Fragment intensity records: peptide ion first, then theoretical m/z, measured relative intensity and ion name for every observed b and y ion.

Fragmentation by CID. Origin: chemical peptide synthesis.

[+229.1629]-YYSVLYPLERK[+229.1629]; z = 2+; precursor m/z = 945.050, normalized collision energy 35
376.276	77	y1
393.234	17	b1
436.282	7	y5^2+
532.377	23	y2
556.297	20	b2
574.355	10	y7^2+
643.329	30	b3
661.419	13	y3
742.397	57	b4
748.937	3	y10^2+
757.416	17	b10^2+
774.503	3	y4
855.481	80	b5
871.556	100	y5
1018.545	63	b6
1034.620	70	y6
1147.704	60	y7
1228.682	7	b8
1246.772	10	y8
1333.804	27	y9
1357.724	13	b9
1496.867	33	y10
1513.825	63	b10

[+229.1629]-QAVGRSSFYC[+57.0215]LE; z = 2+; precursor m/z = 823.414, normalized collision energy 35
358.229	14	b1
421.175	3	y3
429.266	10	b2
458.264	3	b7^2+
528.334	10	b3
531.798	5	b8^2+
584.238	2	y4
585.356	2	b4
613.330	18	b9^2+
693.345	100	b10^2+
731.307	1	y5
741.457	10	b5
749.887	69	b11^2+
915.521	3	b7
1061.472	2	y8
1062.589	8	b8
1118.494	16	y9
1217.562	9	y10
1225.653	11	b9
1288.599	18	y11
1385.683	4	b10

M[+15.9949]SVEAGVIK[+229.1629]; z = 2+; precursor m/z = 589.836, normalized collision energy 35
235.075	7	b2
334.143	19	b3
358.747	1	y5^2+
376.276	73	y1
423.268	1	y6^2+
463.186	17	b4
472.803	5	y7^2+
489.360	100	y2
516.319	16	y8^2+
534.223	16	b5
645.450	55	y4
690.313	43	b7
716.487	28	y5
803.397	30	b8
845.529	29	y6
944.598	4	y7

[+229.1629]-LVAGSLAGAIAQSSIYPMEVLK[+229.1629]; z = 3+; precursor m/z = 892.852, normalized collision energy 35
343.254	7	b1
359.239	2	y4^2+
376.276	20	y1
442.323	5	b2
473.286	7	y6^2+
489.360	13	y2
513.360	1	b3
554.817	13	y7^2+
570.381	4	b4
588.428	7	y3
611.359	3	y8^2+
657.413	4	b5
698.391	4	y10^2+
717.471	4	y4
762.421	3	y11^2+
770.497	5	b6
797.939	4	y12^2+
841.534	9	b7
848.511	15	y5
854.481	11	y13^2+
898.556	1	b8
945.564	52	y6
969.593	18	b9
1082.677	17	b10
1108.627	100	y7
1118.116	3	y20^2+
1153.714	7	b11
1221.711	8	y8
1281.773	8	b12
1308.744	8	y9
1368.805	2	b13
1395.776	3	y10
1455.837	1	b14
1568.921	3	b15
1731.984	3	b16